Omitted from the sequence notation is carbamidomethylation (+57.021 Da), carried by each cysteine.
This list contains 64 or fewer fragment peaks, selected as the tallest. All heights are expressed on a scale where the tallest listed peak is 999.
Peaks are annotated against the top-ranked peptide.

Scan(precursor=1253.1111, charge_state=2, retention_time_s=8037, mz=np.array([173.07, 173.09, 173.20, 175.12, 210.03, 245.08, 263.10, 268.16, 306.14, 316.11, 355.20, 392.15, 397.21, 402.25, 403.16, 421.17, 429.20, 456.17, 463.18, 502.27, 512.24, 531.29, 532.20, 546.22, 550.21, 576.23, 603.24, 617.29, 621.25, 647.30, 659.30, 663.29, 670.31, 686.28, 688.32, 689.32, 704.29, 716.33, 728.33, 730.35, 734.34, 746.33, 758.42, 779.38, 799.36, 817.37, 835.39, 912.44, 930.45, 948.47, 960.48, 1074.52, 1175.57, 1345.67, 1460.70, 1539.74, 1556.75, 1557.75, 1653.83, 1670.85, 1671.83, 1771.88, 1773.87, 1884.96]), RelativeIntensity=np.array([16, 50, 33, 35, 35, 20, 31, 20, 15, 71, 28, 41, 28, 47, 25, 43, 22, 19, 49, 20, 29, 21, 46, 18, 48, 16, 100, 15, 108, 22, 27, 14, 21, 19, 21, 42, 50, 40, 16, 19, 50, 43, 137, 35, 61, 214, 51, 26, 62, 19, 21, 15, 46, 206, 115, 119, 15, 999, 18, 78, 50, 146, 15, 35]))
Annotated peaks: 175.12 -> y1 +R, 402.25 -> y3 +NL, 531.29 -> y4 +E, 758.42 -> y6 +NI, 960.48 -> y8 +SD, 1074.52 -> y9 +N, 1175.57 -> y10 +T, 1345.67 -> y12 +GI, 1460.70 -> y13 +N[+0.9840], 1557.75 -> y14 +P, 779.38 -> y14 2+, 1670.85 -> y15 +L, 1771.88 -> y16 +T, 1884.96 -> y17 +L, 306.14 -> b3 +SAF, 421.17 -> b4 +D, 550.21 -> b5 +E, 621.25 -> b6 +A, 734.34 -> b7 +L, 835.39 -> b8 +T, 948.47 -> b9 +L, 1539.74 -> y14-H2O, 403.16 -> b4-H2O, 532.20 -> b5-H2O, 603.24 -> b6-H2O, 716.33 -> b7-H2O, 817.37 -> b8-H2O, 930.45 -> b9-H2O, 245.08 -> int(DE), 263.10 -> int(FD), 316.11 -> int(DEA), 392.15 -> int(FDE), 429.20 -> int(DEAL), 463.18 -> int(AFDE)
Call: SAFDEALTLPN[+0.9840]GITNSDNIENLR
Confidence: 0.99
Intensity explained: 79% | Protein match: Uncharacterized protein (LtaPh_2214500, A0A640KHV4) | Position in protein: 189-211 | Organism: Leishmania tarentolae | Residues the ladder does not order: S1-F3, G12-I13, S16-D17, N18-I19, N21-L22

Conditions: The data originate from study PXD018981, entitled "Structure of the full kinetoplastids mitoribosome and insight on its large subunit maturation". Species listed for the study: Leishmania tarentolae and Trypanosoma cruzi cruzi. Proteins were subjected to digestion with trypsin. Instrument: Q Exactive, HCD.